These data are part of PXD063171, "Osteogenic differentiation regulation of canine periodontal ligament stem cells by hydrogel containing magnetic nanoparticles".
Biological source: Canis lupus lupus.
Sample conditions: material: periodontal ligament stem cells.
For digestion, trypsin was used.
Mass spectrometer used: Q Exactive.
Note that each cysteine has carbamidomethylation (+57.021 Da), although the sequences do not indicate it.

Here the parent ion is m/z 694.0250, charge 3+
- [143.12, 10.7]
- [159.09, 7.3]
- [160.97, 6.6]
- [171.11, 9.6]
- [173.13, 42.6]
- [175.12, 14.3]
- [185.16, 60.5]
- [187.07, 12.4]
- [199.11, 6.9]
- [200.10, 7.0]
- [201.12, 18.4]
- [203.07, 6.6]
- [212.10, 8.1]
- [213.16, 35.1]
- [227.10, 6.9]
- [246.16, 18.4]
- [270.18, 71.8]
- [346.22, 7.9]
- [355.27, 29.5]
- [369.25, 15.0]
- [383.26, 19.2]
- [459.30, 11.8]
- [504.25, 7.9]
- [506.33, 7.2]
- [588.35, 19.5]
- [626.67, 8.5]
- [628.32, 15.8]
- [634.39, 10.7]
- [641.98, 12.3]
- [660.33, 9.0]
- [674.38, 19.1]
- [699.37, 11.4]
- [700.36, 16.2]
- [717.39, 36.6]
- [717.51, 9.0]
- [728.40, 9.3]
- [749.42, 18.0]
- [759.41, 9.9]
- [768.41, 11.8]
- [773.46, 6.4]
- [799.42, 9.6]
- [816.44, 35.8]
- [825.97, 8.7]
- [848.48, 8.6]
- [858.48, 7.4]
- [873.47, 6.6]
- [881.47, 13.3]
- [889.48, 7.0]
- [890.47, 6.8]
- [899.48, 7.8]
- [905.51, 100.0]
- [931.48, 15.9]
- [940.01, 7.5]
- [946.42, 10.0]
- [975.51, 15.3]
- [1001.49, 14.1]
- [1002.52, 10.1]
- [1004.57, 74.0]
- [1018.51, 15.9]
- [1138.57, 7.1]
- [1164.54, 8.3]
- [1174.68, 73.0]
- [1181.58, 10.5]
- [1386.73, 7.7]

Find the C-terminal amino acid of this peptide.
That is arginine (R).

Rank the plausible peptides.
SLGEAQLSLYSDVEELK(carb)R (prob. 90%)

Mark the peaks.
175.12 → y1
346.22 → y2
459.30 → y3
588.35 → y4
717.39 → y5
816.44 → y6
931.48 → y7
1018.51 → y8
1181.58 → y9
201.12 → b2
699.37 → b7
899.48 → b9
700.36 → y5-NH3
799.42 → y6-NH3
1001.49 → y8-NH3
1164.54 → y9-NH3
881.47 → b9-H2O
173.13 → a2

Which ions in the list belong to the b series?
b2, b7 and b9.